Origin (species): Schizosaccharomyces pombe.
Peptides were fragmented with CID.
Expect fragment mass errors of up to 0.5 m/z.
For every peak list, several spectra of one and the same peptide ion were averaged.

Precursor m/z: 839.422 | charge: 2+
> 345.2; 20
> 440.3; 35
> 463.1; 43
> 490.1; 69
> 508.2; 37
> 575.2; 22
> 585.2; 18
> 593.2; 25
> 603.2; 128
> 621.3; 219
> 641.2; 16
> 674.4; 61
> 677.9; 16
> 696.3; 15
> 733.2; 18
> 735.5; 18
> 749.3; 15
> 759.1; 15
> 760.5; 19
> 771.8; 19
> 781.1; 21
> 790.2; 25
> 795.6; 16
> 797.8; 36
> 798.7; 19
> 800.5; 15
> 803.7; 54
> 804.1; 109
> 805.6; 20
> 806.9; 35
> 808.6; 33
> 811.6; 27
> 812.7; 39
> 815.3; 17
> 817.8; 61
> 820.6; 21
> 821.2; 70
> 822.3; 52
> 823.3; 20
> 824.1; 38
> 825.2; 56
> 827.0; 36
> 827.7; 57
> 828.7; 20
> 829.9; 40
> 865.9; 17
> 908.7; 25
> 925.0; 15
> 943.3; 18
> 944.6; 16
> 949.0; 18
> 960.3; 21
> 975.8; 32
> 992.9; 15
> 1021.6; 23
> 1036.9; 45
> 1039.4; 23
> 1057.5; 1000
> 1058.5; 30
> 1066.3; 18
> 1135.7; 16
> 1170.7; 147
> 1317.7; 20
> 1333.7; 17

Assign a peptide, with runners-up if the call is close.
SAADYIPYTYTALTK, confident

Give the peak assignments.
y(9)+: 1057.5
b(6)+: 621.3
y(10)+: 1170.7
b(6)-H2O+: 603.2
b(5)+: 508.2
y(9)+ 13C: 1058.5
b(12)+: 1317.7

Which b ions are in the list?
b5, b6 and b12.

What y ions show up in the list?
y9 and y10.

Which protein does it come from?
Transcriptional protein swt1 (swt1, Q9P7J1), residues 288 to 302.